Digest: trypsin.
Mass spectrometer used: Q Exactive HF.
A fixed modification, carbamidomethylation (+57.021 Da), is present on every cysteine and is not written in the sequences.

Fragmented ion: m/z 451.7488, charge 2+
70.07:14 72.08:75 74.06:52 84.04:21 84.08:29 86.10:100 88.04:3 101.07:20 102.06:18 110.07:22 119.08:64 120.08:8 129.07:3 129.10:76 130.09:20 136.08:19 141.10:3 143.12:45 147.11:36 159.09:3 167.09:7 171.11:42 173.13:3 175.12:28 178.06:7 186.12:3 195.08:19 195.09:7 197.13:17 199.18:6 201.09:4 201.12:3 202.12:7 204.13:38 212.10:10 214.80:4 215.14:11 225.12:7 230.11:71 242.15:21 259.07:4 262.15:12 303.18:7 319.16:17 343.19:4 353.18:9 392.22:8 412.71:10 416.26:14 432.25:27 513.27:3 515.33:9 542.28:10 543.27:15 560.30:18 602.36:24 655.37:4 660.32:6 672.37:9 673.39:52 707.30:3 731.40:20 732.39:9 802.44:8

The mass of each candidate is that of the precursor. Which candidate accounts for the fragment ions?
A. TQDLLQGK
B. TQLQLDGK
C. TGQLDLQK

Choice B (TQLQLDGK). b and y ions that find a matching peak: 4 for A, 8 for B and 1 for C.

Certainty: firm, 99%
Ions assigned: 74.06 a1 | 84.04 immonium Q-NH3 | 84.08 immonium K-NH3 | 86.10 immonium L/I | 88.04 immonium D | 101.07 immonium Q | 129.10 y1-H2O | 130.09 y1-NH3 | 147.11 y1 | 186.12 y2-H2O | 202.12 a2 | 204.13 y2 | 212.10 b2-H2O | 230.11 b2 | 319.16 y3 | 343.19 b3 | 392.22 y7-H2O(2+) | 432.25 y4 | 543.27 y5-NH3 | 560.30 y5 | 673.39 y6
Probable second peptide in the scan: VAESVLQR (2+), giving 171.11 b2 | 175.12 y1 | 303.18 y2 | 416.26 y3 | 515.33 y4 | 602.36 y5 | 731.40 y6 | 802.44 y7